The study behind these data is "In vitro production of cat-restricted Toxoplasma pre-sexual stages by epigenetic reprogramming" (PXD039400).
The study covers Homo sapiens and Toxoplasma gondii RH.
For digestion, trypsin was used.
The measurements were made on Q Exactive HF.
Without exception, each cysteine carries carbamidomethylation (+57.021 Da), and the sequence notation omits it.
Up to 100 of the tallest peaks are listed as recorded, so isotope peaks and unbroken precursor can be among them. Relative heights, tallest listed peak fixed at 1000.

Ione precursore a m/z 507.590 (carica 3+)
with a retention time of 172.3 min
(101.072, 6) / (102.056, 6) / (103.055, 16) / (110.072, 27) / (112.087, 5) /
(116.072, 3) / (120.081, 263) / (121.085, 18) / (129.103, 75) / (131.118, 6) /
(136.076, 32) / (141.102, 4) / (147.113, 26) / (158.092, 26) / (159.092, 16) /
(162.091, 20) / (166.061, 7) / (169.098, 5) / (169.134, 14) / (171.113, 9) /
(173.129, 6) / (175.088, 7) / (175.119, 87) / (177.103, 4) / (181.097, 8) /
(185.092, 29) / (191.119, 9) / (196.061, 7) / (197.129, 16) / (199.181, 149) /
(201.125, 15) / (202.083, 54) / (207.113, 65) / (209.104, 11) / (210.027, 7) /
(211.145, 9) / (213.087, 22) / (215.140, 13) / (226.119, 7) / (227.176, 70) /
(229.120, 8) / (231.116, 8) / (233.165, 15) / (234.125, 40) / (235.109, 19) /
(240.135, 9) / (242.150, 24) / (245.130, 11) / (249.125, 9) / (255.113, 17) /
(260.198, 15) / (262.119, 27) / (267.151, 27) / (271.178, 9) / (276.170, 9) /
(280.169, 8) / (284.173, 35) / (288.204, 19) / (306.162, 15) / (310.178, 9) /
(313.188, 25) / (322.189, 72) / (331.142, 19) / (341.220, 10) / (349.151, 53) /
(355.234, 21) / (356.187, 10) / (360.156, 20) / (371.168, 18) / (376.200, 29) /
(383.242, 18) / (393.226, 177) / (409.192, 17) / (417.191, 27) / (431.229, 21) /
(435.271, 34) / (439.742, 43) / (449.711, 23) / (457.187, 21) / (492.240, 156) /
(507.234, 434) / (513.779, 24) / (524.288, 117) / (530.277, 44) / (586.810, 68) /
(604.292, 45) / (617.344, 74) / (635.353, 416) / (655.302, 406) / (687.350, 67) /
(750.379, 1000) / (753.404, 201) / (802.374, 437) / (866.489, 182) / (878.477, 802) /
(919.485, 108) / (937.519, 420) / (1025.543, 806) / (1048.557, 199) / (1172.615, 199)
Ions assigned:
y1 +R	175.119
y2 +F	322.189
y3 +A	393.226
y5 +EI	635.353
y6 +D	750.379
y7 +K	878.477
y7^2	439.742
y8 +F	1025.543
y9 +F	1172.615
y9^2	586.810
y11^2 +SN	687.350
b2 +FS	235.109
b3 +N	349.151
y1-17	158.092
y3-17	376.200
y5-18	617.344
y7-17^2	431.229
b3-18	331.142
a2	207.113
internal-SN	202.083
internal-NF-28	234.125
internal-NF	262.119
internal-FK	276.170
immonium E	102.056
immonium R-17	112.087
immonium F	120.081
immonium F isotope	121.085
Match: FSNFFKDEIAFR
Reliability: 99%
Modifications: none; Calculated monoisotopic mass: 1519.7460 Da; Taxon: Toxoplasma gondii; Measured neutral mass: 1519.748 Da
Likely also present: LLLIQALNQQVHK/3 at m/z 506.65, with y1 147.113, b2 227.176, y2 284.173, y3 383.242, y6 753.404, y7 866.489, y8 937.519